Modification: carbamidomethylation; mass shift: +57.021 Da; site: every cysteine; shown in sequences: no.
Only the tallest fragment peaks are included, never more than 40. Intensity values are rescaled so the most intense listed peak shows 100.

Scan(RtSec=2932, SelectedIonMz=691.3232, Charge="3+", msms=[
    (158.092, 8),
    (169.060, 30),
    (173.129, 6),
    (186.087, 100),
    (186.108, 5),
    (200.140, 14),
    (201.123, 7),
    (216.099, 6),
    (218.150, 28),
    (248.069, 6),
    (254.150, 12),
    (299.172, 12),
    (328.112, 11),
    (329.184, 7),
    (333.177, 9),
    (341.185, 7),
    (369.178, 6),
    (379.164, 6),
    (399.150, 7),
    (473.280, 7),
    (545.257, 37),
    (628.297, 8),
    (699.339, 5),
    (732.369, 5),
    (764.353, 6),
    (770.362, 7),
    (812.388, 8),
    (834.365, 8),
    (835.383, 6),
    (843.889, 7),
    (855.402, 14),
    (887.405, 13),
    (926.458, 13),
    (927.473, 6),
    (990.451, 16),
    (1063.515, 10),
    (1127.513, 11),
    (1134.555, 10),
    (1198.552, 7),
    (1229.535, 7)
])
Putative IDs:
  ANLSCTNLAHGVAAM(ox)PDDAK (99%)
Modifications: oxidation on M15; Formula: C84H138N26O31S2; Calculated mass: 2070.9463 Da; Mass error: +0.7 ppm; Cleavages seen: 10 of 19; Organism: Cupriavidus metallidurans
Peaks accounted for: a2 = 158.092, b2-NH3 = 169.060, b2 = 186.087, y2-H2O = 200.140, y2-NH3 = 201.123, int(TN) = 216.099, y2 = 218.150, int(SC) = 248.069, b3 = 299.172, int(PDD) = 328.112, int(TNL) = 329.184, y3 = 333.177, b4-NH3 = 369.178, int(PDDA) = 399.150, y5 = 545.257, y6-CH4SO = 628.297, b15 2+ = 764.353, y8-CH4SO = 770.362, y8 = 834.365, y16 2+ = 843.889, y17-CH4SO 2+ = 855.402, y17 2+ = 887.405, y10-CH4SO = 926.458, y10 = 990.451, y11-CH4SO = 1063.515, y11 = 1127.513, y12-CH4SO = 1134.555, y12 = 1198.552

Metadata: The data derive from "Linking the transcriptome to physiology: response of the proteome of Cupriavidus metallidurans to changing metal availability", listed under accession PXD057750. Sample from Cupriavidus metallidurans CH34. Sample details: medium: Tris-buffered mineral salt medium with sodium gluconate. Enzyme used for proteolysis: trypsin. The measurements used Orbitrap Exploris 480 as the mass spectrometer and HCD for fragmentation.